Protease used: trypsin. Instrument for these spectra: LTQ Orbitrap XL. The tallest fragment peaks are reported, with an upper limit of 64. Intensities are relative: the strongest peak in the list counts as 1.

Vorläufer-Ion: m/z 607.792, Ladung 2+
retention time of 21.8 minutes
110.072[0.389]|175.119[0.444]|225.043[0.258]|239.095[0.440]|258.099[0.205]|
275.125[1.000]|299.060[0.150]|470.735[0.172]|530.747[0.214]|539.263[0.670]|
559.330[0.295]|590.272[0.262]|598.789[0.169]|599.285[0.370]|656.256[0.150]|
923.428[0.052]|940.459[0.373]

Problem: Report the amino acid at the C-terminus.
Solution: R (arginine).

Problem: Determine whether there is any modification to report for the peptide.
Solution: No reportable modification.

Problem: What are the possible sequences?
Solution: HHHEDVRER
Reliability: confident
Other possibilities: none

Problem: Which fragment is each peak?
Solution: {"H immonium": 110.07, "y1": 175.12, "b2": 275.13, "y7^2": 470.74, "y8-NH3^2": 530.75, "y8^2": 539.26, "y4": 559.33, "p-H2O^2": 598.79, "p-NH3^2": 599.29, "b5": 656.26, "y7-NH3": 923.43, "y7": 940.46}

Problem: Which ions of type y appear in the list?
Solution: y1, y4, y7 and y8.

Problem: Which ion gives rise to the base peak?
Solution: The signal at m/z 275.125 is annotated b2: the first 2 residues (HH), charge 1+.

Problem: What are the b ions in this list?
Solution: b2 and b5.